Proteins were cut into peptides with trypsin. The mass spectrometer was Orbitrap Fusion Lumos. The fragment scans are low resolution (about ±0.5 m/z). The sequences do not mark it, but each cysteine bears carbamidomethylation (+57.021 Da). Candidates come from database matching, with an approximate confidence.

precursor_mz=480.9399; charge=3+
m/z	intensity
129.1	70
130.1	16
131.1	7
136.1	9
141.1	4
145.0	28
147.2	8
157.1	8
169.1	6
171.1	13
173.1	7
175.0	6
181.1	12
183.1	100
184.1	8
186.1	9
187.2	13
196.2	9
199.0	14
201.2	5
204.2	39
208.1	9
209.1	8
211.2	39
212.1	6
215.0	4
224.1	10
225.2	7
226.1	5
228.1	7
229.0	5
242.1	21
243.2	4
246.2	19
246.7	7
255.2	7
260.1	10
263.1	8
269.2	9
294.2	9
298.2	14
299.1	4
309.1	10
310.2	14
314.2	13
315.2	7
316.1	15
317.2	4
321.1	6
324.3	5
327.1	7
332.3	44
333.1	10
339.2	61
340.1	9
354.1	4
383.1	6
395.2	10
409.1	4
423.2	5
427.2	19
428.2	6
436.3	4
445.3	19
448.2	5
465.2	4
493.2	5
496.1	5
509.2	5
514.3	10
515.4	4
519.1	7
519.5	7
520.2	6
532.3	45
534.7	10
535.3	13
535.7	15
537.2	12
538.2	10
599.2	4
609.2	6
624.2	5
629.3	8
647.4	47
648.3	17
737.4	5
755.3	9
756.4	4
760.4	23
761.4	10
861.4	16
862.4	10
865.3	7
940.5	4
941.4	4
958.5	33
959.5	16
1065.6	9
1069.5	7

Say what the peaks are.
y1 147.2, y2 204.2, y3 332.3, y4 445.3, y5 532.3, y6 647.4, y7 760.4, y8 861.4, y9 958.5, b2 145.0, b3 242.1, y1-18 129.1, y2-18 186.1, y3-18 314.2, y5-18 514.3, y9-18 940.5, b3-18 224.1, b5-18 465.2, y6 iso1 648.3, y7 iso1 761.4, y8 iso1 862.4, y9 iso1 959.5

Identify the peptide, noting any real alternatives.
{"GSPIQPTLDSLKGK": "very strong, 99%"}

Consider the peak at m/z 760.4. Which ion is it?
At m/z 760.4: y7, corresponding to the last 7 residues (LDSLKGK), charge 1+.

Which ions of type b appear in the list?
b2 and b3.

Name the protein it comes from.
Lysine/arginine/ornithine-binding periplasmic protein (argT, P09551), residues 121 to 134.

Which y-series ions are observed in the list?
y1, y2, y3, y4, y5, y6, y7, y8 and y9.